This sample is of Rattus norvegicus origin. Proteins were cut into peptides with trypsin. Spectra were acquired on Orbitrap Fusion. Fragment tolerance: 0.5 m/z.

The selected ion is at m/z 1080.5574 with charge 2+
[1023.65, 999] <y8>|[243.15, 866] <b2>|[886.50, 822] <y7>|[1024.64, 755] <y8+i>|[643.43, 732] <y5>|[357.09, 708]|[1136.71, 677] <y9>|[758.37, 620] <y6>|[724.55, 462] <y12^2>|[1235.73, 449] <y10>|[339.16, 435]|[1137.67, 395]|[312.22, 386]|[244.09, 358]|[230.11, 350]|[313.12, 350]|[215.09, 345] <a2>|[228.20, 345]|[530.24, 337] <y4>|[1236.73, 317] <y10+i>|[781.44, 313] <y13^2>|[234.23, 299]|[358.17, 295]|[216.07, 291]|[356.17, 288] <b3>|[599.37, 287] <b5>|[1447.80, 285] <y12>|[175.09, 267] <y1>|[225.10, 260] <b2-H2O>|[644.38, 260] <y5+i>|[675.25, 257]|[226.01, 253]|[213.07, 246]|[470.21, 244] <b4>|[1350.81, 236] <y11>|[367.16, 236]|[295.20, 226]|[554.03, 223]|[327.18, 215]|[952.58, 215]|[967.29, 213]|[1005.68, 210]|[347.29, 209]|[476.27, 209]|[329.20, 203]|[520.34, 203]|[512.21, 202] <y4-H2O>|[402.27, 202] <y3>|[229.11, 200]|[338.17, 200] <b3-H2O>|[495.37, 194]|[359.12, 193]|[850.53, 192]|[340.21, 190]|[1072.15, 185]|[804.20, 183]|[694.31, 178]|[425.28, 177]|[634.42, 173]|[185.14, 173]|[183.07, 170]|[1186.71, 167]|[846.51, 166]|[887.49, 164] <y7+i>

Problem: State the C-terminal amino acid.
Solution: R, arginine.

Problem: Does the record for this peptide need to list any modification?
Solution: Modifications to report: none.

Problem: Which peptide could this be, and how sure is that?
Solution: LELNENPDVLHQDIQQVR
Match confidence: secure, 99%

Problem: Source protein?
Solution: Clavesin-1 (Clvs1, A6JFQ6), residues 40 to 57; number of other genes with the same peptide: 1.

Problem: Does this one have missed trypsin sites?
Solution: No site was missed.